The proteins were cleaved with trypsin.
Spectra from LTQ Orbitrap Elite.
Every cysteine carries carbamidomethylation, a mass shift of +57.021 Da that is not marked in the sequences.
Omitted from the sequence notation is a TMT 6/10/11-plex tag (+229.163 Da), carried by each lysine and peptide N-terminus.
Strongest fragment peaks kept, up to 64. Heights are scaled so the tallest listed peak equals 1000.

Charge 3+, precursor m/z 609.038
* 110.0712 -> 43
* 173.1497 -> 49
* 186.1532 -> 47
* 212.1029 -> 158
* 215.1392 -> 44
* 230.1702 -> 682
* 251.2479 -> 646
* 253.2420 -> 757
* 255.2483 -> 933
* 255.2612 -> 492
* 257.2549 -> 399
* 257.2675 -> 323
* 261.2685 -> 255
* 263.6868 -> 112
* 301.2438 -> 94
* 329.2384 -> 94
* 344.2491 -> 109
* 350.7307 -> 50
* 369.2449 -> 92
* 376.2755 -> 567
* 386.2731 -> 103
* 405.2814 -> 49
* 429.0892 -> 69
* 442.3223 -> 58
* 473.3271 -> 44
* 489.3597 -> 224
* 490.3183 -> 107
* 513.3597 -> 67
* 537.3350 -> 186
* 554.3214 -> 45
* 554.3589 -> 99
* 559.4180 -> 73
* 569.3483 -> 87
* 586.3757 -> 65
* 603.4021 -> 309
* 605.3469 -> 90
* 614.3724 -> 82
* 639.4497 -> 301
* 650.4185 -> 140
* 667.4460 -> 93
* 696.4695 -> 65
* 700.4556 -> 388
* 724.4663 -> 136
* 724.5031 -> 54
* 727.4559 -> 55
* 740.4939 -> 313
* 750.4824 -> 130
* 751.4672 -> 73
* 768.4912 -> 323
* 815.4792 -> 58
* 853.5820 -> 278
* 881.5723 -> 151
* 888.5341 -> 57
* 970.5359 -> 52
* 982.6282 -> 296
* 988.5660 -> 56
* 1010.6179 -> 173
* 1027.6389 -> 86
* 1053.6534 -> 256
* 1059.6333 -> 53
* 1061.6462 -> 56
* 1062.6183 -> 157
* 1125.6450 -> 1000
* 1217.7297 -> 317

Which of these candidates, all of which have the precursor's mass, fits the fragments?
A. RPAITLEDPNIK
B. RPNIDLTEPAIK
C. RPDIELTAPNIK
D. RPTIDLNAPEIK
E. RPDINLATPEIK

A - RPAITLEDPNIK. How many b and y ions match? 13 for A, 3 for B, 8 for C, 3 for D and 4 for E.

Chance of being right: 0.99
Assignments: 230.17 tag ion; 350.73 y4(2+); 376.28 y1; 386.27 b1; 489.36 y2; 537.34 b3-NH3; 554.32 b8-H2O(2+); 554.36 b3; 586.38 y3-NH3; 603.40 y3; 639.45 a4; 650.42 b4-NH3; 667.45 b4; 700.46 y4; 740.49 a5; 750.48 b5-H2O; 751.47 b5-NH3; 768.49 b5; 815.48 y5; 853.58 a6; 881.57 b6; 982.63 a7; 1010.62 b7; 1125.65 b8